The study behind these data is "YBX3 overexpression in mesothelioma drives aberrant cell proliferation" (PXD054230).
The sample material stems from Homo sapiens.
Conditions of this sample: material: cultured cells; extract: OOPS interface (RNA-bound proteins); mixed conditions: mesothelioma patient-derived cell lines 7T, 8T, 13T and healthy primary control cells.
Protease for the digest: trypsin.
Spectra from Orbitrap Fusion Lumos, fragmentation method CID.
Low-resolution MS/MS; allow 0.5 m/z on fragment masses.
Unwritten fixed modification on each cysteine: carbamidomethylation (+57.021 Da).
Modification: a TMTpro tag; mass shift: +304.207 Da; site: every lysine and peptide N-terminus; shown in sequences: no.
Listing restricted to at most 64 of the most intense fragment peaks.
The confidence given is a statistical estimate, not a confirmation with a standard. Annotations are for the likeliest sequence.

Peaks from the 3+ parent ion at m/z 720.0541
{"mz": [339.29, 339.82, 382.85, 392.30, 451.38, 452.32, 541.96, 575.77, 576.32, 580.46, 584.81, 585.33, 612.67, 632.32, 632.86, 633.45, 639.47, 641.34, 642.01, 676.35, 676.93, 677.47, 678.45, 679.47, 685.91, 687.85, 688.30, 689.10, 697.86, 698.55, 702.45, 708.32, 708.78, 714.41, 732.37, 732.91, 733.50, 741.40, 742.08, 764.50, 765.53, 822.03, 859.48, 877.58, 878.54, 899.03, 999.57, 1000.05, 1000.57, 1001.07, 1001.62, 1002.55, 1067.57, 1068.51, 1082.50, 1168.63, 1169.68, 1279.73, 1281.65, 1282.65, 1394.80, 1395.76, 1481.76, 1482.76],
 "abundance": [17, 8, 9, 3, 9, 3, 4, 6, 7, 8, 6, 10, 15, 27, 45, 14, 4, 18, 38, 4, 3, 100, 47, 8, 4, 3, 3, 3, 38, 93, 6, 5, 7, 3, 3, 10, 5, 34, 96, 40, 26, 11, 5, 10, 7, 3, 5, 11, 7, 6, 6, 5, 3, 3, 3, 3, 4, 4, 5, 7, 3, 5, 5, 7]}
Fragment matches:
mz,ion
451.38,y1
580.46,y2
677.47,y3
339.29,y3++
764.50,y4
382.85,y4++
877.58,y5
392.30,b1
1067.57,b7
1168.63,b8
584.81,b8++
1281.65,b9
641.34,b9++
1394.80,b10
697.86,b10++
1481.76,b11
741.40,b11++
859.48,y5-H2O
575.77,b8-H2O++
632.32,b9-H2O++
732.37,b11-H2O++
452.32,y1 isotope
678.45,y3 isotope
878.54,y5 isotope
Candidate peptides: {"SPYDGNETLLSPEK": "99%"}
Modified residues: only the fixed ones
Precursor mass error: -2.1 ppm
Stretches of unproven order: P2-E7